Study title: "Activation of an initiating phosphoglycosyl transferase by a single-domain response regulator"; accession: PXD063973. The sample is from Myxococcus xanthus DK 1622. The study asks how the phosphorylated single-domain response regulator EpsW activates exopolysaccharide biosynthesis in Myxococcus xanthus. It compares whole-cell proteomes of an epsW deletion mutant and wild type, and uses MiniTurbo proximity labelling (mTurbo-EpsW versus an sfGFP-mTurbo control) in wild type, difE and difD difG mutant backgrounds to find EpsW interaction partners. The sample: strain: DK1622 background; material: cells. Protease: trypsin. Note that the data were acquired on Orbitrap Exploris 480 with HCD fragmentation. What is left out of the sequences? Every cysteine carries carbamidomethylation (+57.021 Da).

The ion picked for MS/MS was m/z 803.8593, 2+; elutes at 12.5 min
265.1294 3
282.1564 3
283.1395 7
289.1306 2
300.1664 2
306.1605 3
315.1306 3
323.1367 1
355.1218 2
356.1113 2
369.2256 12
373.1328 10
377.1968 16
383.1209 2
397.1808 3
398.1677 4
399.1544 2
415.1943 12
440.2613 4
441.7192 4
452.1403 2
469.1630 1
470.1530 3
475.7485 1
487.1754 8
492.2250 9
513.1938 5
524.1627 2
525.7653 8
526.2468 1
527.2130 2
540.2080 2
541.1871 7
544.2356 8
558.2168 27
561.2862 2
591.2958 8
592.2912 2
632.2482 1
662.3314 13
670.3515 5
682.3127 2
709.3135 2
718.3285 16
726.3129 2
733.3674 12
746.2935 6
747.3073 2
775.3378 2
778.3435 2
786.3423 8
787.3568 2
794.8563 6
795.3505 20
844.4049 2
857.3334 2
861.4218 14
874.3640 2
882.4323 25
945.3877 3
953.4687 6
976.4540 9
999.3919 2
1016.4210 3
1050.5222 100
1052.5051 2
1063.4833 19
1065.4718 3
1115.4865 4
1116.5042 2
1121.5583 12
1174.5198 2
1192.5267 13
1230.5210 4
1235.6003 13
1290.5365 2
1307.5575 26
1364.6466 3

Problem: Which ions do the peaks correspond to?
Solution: 1307.5575 (y12); 795.3505 (precursor-NH3²⁺); 1063.4833 (y10); 377.1968 (y3); 718.3285 (y13²⁺); 861.4218 (y8); 1192.5267 (y11); 662.3314 (y6); 733.3674 (y7); 415.1943 (b4); 492.2250 (y4); 976.4540 (y9); 544.2356 (b5); 591.2958 (y5); 283.1395 (b3-NH3); 746.2935 (b7); 794.8563 (precursor-H2O²⁺); 398.1677 (b4-NH3); 1115.4865 (b11); 1230.5210 (b12); 315.1306 (DQA internal); 282.1564 (b3-H2O); 945.3877 (b9); 1016.4210 (b10); 397.1808 (b4-H2O); 306.1605 (y2); 1174.5198 (y11-H2O); 527.2130 (b5-NH3); 844.4049 (y8-NH3); 857.3334 (b8-NH3); 300.1664 (b3); 709.3135 (y13-H2O²⁺); 874.3640 (b8); 999.3919 (b10-NH3); 1290.5365 (y12-NH3); 289.1306 (y2-NH3); 775.3378 (y14²⁺)

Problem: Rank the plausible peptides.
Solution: GNKDESDQAAVDAMR
ID confidence: 99%

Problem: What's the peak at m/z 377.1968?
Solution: Ion y3 is the peak at m/z 377.1968: the last 3 residues (AMR), charge 1+.

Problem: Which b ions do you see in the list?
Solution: b3, b4, b5, b7, b8, b9, b10, b11 and b12.

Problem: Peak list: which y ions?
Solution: y2, y3, y4, y5, y6, y7, y8, y9, y10, y11, y12, y13 and y14.

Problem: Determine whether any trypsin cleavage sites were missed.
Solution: After K3; 1 in total.